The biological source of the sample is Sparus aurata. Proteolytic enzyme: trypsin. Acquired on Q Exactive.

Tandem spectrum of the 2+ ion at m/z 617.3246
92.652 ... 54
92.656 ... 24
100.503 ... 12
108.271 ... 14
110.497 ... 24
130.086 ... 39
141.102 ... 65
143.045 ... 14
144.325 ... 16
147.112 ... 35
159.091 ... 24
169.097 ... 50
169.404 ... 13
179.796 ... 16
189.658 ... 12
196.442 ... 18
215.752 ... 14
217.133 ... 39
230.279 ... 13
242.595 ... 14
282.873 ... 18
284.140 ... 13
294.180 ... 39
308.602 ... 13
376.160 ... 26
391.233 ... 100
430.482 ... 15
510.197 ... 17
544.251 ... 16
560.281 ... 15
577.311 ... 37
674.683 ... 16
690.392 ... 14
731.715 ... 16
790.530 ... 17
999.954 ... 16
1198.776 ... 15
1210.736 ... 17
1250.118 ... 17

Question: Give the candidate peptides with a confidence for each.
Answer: PANNFLWPFK
Conf.: 0.99
Not ruled out: -

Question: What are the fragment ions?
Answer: 130.086 = y_1-NH3; 141.102 = a_2; 147.112 = y_1; 159.091 = Imm-W; 169.097 = b_2; 284.140 = internal WP; 294.180 = y_2; 376.160 = internal NNF; 391.233 = y_3; 544.251 = b_5; 560.281 = y_4-NH3; 577.311 = y_4; 690.392 = y_5